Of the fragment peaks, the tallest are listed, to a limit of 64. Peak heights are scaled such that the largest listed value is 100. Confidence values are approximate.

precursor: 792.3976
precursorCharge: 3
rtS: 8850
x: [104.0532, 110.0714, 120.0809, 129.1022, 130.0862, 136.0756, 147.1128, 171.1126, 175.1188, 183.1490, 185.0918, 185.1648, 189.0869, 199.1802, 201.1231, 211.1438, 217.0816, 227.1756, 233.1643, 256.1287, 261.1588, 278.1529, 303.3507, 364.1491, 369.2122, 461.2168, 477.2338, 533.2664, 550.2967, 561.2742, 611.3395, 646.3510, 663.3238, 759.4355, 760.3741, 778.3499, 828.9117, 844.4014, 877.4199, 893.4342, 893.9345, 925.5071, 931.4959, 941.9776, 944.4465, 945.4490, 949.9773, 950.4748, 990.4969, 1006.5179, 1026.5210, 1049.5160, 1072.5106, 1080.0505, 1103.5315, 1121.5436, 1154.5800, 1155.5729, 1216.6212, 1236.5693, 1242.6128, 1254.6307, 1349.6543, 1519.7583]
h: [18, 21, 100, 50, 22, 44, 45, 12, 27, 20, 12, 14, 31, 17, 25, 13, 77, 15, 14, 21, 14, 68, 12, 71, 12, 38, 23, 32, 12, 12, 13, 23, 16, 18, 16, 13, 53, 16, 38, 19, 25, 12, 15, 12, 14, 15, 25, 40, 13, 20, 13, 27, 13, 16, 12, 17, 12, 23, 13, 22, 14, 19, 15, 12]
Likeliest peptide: SEFLLEHGLIDMIVDRNDMK 99%
PTMs: none
Calculated monoisotopic mass: 2374.1661 Da
Error: +2.0 ppm
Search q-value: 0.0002
Neutral mass: 2374.171 Da
Residues the ladder does not order: S1-E2, G8-L9, R16-D18
Peak annotations:
| m/z | ion |
|---|---|
| 104.0532 | immonium M |
| 110.0714 | immonium H |
| 120.0809 | immonium F |
| 129.1022 | y1-H2O |
| 130.0862 | y1-NH3 |
| 147.1128 | y1 |
| 171.1126 | GL internal |
| 189.0869 | a2 |
| 199.1802 | LL-CO internal |
| 217.0816 | b2 |
| 227.1756 | LL internal |
| 233.1643 | FL-CO internal |
| 261.1588 | FL internal |
| 278.1529 | y2 |
| 364.1491 | b3 |
| 477.2338 | b4 |
| 561.2742 | y9 2+ |
| 663.3238 | y5 |
| 778.3499 | y6 |
| 828.9117 | y14 2+ |
| 877.4199 | y7 |
| 893.4342 | y15 2+ |
| 893.9345 | y15 2+ isotope |
| 949.9773 | y16 2+ |
| 950.4748 | y16 2+ isotope |
| 990.4969 | y8 |
| 1006.5179 | y17 2+ |
| 1026.5210 | b9 |
| 1049.5160 | b18 2+ |
| 1080.0505 | y18 2+ |
| 1103.5315 | y9-H2O |
| 1121.5436 | y9 |
| 1236.5693 | y10 |
| 1254.6307 | b11 |
| 1349.6543 | y11 |
| 1519.7583 | y13 |

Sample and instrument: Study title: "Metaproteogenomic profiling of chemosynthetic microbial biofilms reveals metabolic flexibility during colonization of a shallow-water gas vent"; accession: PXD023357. Sample details: organism: microbial mat metagenome (Epsilon- and Gammaproteobacteria); material: filamentous microbial biofilm; setting: shallow-water marine gas vent, about 3 m depth; extract: total protein, Laemmli buffer and urea, in-gel trypsin digest; method: label-free nanoLC-MS/MS, C18, Q Exactive HF, data-dependent acquisition. Protein digestion was performed with trypsin.